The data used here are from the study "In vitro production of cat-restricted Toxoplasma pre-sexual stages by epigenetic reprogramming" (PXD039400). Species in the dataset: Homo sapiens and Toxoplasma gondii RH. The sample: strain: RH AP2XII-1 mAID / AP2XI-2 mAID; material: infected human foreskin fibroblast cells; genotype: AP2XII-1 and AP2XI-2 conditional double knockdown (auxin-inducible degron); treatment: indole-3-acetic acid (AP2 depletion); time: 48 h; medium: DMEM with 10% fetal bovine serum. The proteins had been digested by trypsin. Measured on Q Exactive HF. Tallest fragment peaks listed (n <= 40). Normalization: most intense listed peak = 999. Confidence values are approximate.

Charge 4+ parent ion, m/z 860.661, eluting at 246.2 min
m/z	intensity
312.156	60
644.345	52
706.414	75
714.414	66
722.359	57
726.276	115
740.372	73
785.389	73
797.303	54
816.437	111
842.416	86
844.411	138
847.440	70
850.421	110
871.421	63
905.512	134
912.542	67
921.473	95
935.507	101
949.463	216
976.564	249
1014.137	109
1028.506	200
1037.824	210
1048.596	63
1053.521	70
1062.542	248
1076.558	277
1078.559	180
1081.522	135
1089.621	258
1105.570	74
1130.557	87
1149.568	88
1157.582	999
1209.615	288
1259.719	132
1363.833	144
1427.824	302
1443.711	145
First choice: DTLAGESDEAHPPQFSLSNPHFLTAVC(cam)EELK (possible)
Peak assignments:
b(3)-H2O: 312.156
y(12)++: 722.359
y(8): 949.463
y(9): 1062.542
y(20)++: 1157.582
y(10): 1209.615
y(12): 1443.711